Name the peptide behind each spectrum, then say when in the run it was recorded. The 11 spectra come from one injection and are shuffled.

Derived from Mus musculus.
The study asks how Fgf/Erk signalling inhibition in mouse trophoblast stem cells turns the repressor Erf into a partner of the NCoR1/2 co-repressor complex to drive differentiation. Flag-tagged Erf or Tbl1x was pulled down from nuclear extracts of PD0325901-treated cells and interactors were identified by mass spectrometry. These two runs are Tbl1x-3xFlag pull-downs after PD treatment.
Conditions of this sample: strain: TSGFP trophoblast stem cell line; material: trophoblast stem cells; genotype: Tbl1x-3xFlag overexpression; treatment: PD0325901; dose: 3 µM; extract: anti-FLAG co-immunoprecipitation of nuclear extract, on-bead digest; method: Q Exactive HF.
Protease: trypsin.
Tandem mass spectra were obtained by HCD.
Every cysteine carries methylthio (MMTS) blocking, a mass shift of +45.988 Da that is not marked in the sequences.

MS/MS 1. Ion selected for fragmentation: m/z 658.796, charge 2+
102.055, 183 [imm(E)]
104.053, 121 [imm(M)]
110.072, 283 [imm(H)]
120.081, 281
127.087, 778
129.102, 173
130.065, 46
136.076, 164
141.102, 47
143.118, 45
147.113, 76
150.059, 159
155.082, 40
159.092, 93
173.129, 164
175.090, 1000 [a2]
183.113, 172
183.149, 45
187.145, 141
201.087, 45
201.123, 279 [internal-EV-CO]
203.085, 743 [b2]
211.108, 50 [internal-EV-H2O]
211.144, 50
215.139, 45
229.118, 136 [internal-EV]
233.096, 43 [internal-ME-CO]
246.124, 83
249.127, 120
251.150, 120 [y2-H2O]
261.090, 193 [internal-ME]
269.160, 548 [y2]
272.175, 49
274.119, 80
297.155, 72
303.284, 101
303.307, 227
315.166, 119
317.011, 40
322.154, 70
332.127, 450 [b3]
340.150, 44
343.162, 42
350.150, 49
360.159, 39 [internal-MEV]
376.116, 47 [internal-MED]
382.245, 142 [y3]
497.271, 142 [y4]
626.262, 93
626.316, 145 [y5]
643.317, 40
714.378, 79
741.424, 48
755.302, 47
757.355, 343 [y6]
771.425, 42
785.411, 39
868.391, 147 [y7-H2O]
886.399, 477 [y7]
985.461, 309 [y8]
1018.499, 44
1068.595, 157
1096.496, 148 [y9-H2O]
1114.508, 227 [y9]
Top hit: AMEVEMEDLHL
How sure: 99%
Eluted at 139.4 min

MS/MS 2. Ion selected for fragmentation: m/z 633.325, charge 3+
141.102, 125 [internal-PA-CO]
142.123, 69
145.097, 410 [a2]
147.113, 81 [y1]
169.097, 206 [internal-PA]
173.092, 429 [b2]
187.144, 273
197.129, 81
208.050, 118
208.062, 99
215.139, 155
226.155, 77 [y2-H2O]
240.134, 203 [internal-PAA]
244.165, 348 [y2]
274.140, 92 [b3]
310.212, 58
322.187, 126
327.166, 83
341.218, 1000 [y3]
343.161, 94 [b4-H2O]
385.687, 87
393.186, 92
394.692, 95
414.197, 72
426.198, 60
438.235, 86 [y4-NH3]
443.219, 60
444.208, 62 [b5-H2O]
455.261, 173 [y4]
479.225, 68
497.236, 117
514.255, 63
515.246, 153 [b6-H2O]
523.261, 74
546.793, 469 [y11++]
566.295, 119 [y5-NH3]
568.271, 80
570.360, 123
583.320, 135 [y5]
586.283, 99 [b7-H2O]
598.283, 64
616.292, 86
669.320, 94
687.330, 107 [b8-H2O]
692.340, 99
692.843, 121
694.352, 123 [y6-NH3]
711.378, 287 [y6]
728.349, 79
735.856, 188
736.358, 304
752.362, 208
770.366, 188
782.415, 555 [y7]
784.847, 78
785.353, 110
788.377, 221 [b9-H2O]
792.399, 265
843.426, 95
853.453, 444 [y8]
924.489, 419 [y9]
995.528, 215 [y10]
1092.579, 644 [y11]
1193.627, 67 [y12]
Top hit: TATSTAATTPAAAAQQNPPK
How sure: 99%
Eluted at 50.8 min

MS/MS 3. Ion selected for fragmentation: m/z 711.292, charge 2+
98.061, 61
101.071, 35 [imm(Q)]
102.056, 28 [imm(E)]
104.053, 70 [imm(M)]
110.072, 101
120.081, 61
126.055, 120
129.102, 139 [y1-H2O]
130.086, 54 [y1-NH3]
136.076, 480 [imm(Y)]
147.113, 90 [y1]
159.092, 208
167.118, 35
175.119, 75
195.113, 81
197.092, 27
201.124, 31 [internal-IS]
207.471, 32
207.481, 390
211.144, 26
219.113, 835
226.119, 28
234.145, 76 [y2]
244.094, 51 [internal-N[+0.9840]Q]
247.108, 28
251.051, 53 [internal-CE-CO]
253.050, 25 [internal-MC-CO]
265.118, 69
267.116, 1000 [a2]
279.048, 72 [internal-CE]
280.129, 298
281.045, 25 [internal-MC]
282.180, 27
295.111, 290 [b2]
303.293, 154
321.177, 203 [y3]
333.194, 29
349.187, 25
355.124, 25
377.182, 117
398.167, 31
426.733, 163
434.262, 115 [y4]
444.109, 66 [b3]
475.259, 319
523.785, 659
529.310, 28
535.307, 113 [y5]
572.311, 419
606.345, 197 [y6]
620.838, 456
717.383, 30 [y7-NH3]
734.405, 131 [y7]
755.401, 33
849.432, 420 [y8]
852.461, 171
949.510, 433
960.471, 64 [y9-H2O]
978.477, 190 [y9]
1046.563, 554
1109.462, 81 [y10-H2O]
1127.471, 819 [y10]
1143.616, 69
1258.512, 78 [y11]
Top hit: YMCEN[+0.9840]QATISSK
How sure: 99%
Eluted at 92.5 min

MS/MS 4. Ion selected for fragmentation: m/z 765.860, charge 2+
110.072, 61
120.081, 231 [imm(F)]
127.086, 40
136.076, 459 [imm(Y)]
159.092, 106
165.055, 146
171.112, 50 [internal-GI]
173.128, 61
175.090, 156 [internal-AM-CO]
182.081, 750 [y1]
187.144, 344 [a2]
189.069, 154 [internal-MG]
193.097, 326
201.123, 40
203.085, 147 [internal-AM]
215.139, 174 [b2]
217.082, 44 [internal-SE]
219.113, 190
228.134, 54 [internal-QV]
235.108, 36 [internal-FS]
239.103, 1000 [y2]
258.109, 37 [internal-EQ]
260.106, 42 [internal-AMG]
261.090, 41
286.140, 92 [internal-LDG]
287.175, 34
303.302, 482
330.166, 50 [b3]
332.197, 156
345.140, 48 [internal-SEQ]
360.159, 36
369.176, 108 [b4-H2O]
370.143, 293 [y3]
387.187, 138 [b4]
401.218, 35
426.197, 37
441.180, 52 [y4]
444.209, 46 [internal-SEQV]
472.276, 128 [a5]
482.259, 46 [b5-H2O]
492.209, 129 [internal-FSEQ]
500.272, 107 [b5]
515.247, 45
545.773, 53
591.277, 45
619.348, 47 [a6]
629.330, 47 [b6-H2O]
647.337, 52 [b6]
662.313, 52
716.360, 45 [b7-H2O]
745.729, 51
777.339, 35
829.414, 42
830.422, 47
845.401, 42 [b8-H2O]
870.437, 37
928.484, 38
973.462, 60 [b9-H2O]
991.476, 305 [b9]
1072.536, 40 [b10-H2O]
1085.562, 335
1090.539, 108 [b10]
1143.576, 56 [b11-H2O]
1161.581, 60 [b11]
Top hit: TLDGIFSEQVAMGY
How sure: 99%
Eluted at 180.4 min

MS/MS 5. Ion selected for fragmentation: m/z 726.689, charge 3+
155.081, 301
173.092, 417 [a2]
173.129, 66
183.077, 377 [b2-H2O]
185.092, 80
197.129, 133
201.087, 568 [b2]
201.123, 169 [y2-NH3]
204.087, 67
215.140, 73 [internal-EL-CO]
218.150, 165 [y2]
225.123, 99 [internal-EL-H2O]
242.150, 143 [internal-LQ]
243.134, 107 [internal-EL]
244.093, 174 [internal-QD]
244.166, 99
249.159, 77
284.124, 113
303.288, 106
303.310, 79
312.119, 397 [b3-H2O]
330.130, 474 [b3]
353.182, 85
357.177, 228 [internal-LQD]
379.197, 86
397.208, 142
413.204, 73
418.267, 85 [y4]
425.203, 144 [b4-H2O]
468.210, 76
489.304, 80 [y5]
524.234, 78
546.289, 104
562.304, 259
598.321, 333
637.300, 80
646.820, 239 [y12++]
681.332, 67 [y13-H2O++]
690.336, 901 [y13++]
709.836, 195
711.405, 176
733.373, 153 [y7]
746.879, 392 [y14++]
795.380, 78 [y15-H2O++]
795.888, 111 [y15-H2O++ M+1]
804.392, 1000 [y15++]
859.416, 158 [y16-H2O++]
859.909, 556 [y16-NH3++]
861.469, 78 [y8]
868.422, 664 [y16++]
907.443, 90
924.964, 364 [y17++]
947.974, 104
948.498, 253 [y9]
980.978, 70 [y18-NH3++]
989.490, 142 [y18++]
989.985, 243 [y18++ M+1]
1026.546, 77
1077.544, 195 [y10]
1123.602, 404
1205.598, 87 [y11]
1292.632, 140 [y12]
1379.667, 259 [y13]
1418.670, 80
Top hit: EAELQDISSQESKDEASLAK
How sure: 99%
Eluted at 92.6 min

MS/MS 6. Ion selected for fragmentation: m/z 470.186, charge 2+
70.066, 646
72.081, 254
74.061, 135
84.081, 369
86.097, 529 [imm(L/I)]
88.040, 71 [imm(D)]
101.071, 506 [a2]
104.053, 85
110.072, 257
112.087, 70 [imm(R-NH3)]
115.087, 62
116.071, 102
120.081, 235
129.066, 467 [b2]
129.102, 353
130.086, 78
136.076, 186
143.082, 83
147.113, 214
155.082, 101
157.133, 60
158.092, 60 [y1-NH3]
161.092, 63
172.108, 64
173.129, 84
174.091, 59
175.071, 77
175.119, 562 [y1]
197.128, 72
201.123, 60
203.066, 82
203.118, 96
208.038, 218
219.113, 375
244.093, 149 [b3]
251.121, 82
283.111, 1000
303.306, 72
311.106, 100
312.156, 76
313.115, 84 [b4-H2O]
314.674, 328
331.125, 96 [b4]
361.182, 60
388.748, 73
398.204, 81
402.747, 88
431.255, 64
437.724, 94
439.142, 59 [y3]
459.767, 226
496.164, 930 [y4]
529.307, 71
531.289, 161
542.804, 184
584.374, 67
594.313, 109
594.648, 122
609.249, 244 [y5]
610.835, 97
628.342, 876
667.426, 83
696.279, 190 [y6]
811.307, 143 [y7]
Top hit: GADSLGCDR
How sure: 99%
Eluted at 57.7 min

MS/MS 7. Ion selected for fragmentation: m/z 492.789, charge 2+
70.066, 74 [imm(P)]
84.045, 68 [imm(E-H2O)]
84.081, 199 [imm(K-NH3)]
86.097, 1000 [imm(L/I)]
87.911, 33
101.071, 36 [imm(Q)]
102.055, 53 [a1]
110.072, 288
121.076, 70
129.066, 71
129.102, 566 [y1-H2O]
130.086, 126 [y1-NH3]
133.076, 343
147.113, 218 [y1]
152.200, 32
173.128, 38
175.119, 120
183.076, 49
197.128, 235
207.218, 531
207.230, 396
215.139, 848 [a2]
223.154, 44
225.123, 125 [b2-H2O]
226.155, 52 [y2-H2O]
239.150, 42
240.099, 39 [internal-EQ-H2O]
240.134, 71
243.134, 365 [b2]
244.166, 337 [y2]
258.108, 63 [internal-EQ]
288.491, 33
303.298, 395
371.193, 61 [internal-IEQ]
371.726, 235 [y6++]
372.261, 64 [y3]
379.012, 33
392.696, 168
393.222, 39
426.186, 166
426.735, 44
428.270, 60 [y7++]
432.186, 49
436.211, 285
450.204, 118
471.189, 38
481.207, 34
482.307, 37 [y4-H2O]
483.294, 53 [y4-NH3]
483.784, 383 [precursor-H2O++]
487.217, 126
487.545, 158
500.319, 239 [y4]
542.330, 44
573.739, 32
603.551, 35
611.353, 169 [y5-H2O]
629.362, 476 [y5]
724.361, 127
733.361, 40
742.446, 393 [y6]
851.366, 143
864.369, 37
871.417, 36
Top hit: EIIEQKPK
How sure: 99%
Eluted at 22.3 min

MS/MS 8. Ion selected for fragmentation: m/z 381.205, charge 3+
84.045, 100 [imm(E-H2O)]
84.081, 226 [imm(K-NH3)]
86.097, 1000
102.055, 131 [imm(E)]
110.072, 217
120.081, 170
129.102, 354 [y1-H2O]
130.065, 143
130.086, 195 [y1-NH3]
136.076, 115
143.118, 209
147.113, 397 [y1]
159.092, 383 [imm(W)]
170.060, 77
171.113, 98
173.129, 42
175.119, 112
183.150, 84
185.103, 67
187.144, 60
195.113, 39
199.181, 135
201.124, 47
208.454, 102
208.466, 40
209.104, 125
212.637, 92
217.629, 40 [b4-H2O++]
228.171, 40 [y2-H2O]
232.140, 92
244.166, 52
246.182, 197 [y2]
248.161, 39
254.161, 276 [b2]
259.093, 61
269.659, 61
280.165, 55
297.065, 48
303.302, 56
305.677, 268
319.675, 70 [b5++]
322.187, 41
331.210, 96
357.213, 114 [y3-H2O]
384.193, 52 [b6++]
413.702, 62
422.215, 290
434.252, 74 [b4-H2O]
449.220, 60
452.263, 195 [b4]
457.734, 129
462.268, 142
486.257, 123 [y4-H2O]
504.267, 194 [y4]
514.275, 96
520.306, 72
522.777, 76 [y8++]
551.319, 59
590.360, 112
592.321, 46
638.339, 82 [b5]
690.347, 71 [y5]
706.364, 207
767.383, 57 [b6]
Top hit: PRPTWEEVK
How sure: 99%
Eluted at 49.8 min

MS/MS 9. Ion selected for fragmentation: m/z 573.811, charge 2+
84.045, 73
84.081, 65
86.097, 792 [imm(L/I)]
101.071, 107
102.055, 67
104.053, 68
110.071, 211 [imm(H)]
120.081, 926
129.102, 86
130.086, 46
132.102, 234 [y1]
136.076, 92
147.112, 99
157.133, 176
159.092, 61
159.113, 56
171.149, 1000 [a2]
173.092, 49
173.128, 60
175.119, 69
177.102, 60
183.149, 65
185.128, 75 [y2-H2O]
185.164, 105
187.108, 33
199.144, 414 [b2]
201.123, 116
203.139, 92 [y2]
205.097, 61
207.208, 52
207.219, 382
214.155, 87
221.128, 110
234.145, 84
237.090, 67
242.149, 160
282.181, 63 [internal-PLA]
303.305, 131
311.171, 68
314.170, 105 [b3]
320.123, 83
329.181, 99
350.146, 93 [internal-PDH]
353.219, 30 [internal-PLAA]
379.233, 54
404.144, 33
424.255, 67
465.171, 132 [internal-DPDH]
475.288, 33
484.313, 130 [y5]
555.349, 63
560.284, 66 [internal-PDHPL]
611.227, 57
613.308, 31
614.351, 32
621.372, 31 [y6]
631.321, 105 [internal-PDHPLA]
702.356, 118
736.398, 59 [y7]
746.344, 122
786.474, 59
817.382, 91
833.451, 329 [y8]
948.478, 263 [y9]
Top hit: VVDPDHPLAAL
How sure: 99%
Eluted at 116.9 min

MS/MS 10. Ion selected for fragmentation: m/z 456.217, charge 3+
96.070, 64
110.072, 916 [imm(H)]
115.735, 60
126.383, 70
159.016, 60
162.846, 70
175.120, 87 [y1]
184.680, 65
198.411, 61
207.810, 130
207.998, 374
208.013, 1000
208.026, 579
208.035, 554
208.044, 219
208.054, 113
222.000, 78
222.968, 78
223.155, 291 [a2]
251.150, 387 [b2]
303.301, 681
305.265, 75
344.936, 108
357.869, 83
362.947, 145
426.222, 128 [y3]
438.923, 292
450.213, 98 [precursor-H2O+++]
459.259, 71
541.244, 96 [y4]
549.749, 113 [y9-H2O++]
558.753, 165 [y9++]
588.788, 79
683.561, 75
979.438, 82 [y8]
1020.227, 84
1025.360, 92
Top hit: HLHSVDHN[+0.9840]HNR
How sure: 95%
Eluted at 8.0 min

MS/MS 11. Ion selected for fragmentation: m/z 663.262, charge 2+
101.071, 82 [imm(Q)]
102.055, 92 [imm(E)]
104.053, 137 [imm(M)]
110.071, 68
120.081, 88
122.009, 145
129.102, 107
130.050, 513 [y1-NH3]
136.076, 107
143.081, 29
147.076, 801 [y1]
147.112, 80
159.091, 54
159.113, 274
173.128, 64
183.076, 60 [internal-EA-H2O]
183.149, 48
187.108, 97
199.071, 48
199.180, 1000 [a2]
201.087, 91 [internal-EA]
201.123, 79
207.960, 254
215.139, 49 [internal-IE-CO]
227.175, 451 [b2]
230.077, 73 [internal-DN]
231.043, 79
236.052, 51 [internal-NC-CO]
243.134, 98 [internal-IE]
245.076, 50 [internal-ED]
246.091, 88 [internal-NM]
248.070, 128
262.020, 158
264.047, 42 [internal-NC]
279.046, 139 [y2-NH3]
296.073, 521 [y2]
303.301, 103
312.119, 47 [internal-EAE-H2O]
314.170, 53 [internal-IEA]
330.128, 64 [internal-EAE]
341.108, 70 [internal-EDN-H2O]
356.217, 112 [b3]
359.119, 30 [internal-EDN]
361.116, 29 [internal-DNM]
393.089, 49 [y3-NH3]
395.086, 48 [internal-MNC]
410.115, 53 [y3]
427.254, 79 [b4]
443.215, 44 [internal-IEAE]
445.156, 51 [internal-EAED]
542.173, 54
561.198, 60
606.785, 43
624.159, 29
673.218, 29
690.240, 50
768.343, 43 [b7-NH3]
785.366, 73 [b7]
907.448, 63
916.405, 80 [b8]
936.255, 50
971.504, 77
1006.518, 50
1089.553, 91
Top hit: LIEAEDNMNCQ
How sure: 99%
Eluted at 109.5 min